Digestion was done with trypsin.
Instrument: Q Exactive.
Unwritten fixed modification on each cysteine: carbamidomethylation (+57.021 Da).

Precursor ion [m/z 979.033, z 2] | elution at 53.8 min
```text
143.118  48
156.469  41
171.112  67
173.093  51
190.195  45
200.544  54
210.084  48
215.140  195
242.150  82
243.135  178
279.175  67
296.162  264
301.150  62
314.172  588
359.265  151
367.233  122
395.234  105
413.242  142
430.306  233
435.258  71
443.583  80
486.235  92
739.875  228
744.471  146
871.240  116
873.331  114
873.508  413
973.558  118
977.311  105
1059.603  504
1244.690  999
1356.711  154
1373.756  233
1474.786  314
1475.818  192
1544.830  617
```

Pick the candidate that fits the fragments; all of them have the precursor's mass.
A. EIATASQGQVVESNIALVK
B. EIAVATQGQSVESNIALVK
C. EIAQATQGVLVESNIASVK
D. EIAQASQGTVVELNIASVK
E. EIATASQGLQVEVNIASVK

Option B.

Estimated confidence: firm
Labelled peaks:
y12: 1244.690
y15: 1544.830
b3: 314.172
y10: 1059.603
y8: 873.508
b3-H2O: 296.162
y4: 430.306
a2: 215.140
b2: 243.135
y3: 359.265
y7: 744.471
b4: 413.242
b4-H2O: 395.234
internal AVA: 242.150
internal AV: 171.112
internal ATQ: 301.150
internal AT: 173.093
internal AV-CO: 143.118